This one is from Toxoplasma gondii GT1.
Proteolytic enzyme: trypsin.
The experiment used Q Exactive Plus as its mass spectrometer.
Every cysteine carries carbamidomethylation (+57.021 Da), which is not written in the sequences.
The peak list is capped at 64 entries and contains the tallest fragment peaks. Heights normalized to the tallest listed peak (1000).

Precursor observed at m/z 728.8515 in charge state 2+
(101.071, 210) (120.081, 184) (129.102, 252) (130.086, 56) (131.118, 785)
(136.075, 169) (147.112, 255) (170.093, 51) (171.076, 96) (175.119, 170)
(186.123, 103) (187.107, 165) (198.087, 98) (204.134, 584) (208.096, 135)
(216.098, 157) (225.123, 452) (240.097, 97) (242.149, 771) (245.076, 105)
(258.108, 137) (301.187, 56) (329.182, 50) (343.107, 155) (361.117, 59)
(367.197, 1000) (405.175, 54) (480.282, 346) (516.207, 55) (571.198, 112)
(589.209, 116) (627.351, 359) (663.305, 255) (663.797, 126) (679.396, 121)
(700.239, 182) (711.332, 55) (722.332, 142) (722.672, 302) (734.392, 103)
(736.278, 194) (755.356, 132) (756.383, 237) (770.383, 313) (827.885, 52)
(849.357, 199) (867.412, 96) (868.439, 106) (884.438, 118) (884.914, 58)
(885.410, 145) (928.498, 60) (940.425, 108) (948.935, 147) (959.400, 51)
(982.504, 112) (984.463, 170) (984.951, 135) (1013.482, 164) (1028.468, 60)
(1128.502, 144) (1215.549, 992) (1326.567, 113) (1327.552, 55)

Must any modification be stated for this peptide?
Modifications to report: none.

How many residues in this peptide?
Its length is 12 residues.

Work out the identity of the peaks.
y1 (147.112), y2 (204.134), y3 (367.197), y4 (480.282), y5 (627.351), y6 (756.383), y7 (884.438), y8 (1013.482), y9 (1128.502), y10 (1215.549), b2 (242.149), b3 (329.182), y1-H2O (129.102), y1-NH3 (130.086), y2-H2O (186.123), y2-NH3 (187.107), y7-NH3 (867.412), y11-NH3 (1326.567), y11-H2O^2 (663.305), y11-NH3^2 (663.797), b2-NH3 (225.123), b8-H2O (959.400), a3 (301.187), int(QS-H2O) (198.087), int(QS) (216.098), int(EQ-H2O) (240.097), int(DE) (245.076), int(EQ) (258.108), int(QEF) (405.175), Q immonium (101.071), F immonium (120.081), Y immonium (136.075)

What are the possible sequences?
IQSDEQEFIYGK (very strong)

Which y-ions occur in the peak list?
y1, y2, y3, y4, y5, y6, y7, y8, y9 and y10.